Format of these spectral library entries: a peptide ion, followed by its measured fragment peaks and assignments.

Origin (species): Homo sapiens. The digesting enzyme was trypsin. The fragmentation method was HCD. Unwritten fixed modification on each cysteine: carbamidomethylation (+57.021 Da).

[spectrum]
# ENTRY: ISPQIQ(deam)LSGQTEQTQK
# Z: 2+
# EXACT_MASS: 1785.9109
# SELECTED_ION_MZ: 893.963
101.071/12 <immonium Q>
115.087/15
120.081/6
129.102/10 <y1-H2O>
147.113/8 <y1>
198.124/12 <internal PQ-CO>
201.087/7
209.687/12
213.123/6
226.119/100 <internal PQ>
227.175/6
258.144/6 <y2-NH3>
313.150/7 <internal SPQ>
339.203/32 <internal PQI>
348.155/8
376.219/12 <y3>
426.235/18 <b4>
468.245/25 <internal PQIQ(deam)>
504.279/11 <y4>
539.318/8 <b5>
555.280/7
581.329/10 <internal PQIQ(deam)L>
633.321/11 <y5>
650.346/6 <b6-H2O>
668.362/13 <b6>
734.368/21 <y6>
776.380/6
784.903/7 <y14-H2O²⁺>
785.396/14 <y14-NH3²⁺>
793.905/49 <y14²⁺>
919.449/44 <y8>
989.460/7 <y9-NH3>
1006.480/75 <y9>
1111.545/8
1119.564/53 <y10>
1121.551/21
1230.596/12 <y11-H2O>
1248.608/67 <y11>
1344.659/6 <y12-NH3>
1361.693/51 <y12>
Estimated confidence: 99%